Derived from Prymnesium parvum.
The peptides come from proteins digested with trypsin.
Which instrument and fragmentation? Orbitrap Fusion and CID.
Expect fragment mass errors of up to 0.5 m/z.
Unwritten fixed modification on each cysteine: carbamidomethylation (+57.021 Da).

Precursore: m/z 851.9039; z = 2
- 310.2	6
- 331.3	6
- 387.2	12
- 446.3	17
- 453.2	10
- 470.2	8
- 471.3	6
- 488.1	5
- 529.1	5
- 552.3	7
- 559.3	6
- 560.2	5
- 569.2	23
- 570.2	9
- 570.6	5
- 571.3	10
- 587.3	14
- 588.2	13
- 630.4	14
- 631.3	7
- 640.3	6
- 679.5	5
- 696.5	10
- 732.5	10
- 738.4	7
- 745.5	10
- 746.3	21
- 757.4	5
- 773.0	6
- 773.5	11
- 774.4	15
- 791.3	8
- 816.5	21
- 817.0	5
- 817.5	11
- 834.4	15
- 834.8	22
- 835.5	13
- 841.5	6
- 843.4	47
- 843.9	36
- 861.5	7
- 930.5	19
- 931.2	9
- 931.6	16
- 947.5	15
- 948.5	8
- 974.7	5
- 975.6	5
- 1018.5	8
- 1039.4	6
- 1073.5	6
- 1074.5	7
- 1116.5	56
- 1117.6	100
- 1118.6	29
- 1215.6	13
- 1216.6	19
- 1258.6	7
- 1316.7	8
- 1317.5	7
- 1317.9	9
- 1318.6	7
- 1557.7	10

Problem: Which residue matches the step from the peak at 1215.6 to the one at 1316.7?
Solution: A gap of 101.1 fits threonine (T), residue mass 101.0.

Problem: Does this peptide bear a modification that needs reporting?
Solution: No, none to report.

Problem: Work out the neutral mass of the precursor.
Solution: 1701.793 Da, found by subtracting 1.00728 from the m/z and multiplying the difference by 2.

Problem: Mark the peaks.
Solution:
mz,ion
1116.5,y10
843.4,parent-H2O 2+
843.9,parent-NH3 2+
569.2,b5-H2O
816.5,y8
930.5,y9
446.3,y4
587.3,b5
630.4,y6
1215.6,y11
387.2,b3
773.5,b6
745.5,y7
570.2,b5-H2O iso1
1316.7,y12
470.2,b4-H2O
1317.5,y12 iso1
631.3,y6 iso1
331.3,y3
1073.5,b9
488.1,b4

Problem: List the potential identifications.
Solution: CPETVWNADAIDLAK
ID confidence: 0.99

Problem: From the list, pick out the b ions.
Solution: b3, b4, b5, b6 and b9.

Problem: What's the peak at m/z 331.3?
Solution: m/z: 331.3 | Ion: y3 | Description: the last 3 residues (LAK), charge 1+

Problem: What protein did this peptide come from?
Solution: TauD/TfdA-like domain-containing protein (AB1Y20_009314, A0AB34K0D8), residues 64 to 78.

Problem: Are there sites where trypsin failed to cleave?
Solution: None were missed.